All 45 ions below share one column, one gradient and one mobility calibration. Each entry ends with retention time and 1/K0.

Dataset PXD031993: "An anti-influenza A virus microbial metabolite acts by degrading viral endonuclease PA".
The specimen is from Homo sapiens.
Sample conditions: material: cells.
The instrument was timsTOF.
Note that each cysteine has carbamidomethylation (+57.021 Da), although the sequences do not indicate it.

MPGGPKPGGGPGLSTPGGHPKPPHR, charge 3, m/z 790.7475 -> 1/K0 0.954, RT 12.2 min
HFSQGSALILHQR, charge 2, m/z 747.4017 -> 1/K0 1.092, RT 21.3 min
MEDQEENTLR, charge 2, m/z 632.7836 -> 1/K0 0.919, RT 11.6 min
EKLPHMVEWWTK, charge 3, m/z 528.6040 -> 1/K0 0.812, RT 48.2 min
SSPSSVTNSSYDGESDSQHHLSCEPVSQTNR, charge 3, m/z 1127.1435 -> 1/K0 1.131, RT 18.3 min
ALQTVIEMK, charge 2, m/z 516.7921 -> 1/K0 0.873, RT 38.0 min
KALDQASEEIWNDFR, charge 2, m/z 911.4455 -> 1/K0 1.129, RT 57.2 min
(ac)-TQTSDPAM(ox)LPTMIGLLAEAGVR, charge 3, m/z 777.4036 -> 1/K0 0.947, RT 79.5 min
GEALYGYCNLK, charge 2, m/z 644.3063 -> 1/K0 0.967, RT 34.4 min
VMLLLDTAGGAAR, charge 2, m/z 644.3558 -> 1/K0 0.962, RT 54.6 min
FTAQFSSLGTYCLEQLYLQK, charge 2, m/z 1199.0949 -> 1/K0 1.297, RT 79.8 min
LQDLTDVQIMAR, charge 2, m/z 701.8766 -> 1/K0 1.008, RT 50.9 min
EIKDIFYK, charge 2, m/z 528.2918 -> 1/K0 0.889, RT 33.1 min
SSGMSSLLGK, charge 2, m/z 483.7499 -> 1/K0 0.828, RT 31.7 min
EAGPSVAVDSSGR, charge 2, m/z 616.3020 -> 1/K0 0.922, RT 14.7 min
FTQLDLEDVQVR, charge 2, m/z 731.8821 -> 1/K0 1.033, RT 54.5 min
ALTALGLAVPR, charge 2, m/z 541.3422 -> 1/K0 0.930, RT 56.2 min
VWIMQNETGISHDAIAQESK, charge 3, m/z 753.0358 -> 1/K0 0.937, RT 45.9 min
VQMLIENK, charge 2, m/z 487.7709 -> 1/K0 0.837, RT 29.1 min
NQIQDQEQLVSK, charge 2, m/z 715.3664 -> 1/K0 1.005, RT 20.6 min
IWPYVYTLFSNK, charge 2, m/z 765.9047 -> 1/K0 1.042, RT 81.5 min
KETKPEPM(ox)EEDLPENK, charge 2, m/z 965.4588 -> 1/K0 1.137, RT 9.1 min
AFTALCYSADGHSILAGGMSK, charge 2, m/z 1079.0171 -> 1/K0 1.260, RT 54.5 min
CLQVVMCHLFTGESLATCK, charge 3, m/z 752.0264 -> 1/K0 0.993, RT 65.7 min
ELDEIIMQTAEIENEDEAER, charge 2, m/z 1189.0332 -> 1/K0 1.270, RT 69.0 min
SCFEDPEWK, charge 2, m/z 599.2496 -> 1/K0 0.922, RT 32.8 min
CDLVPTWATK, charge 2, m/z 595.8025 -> 1/K0 0.917, RT 47.9 min
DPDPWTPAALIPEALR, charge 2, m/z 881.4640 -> 1/K0 1.084, RT 86.1 min
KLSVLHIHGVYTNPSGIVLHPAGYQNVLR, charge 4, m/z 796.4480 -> 1/K0 1.104, RT 53.2 min
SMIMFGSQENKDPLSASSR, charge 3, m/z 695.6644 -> 1/K0 0.907, RT 45.6 min
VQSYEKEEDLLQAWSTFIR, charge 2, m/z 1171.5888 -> 1/K0 1.306, RT 82.1 min
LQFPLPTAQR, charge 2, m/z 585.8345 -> 1/K0 0.897, RT 52.4 min
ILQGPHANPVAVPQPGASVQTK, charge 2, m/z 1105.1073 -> 1/K0 1.311, RT 34.5 min
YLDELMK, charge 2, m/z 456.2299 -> 1/K0 0.816, RT 37.5 min
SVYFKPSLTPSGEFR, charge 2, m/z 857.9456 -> 1/K0 1.109, RT 46.1 min
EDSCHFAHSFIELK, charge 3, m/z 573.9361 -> 1/K0 0.882, RT 39.9 min
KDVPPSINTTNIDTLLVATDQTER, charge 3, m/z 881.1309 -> 1/K0 1.019, RT 64.3 min
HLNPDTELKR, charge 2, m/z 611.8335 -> 1/K0 0.947, RT 9.0 min
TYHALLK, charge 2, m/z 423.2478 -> 1/K0 0.783, RT 12.8 min
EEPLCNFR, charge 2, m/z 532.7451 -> 1/K0 0.866, RT 28.2 min
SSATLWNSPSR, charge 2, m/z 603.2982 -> 1/K0 0.901, RT 27.0 min
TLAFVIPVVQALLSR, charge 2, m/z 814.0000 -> 1/K0 1.093, RT 89.8 min
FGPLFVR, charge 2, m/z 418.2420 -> 1/K0 0.788, RT 51.3 min
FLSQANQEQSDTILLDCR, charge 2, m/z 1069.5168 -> 1/K0 1.222, RT 50.7 min
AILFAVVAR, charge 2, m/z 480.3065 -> 1/K0 0.867, RT 59.2 min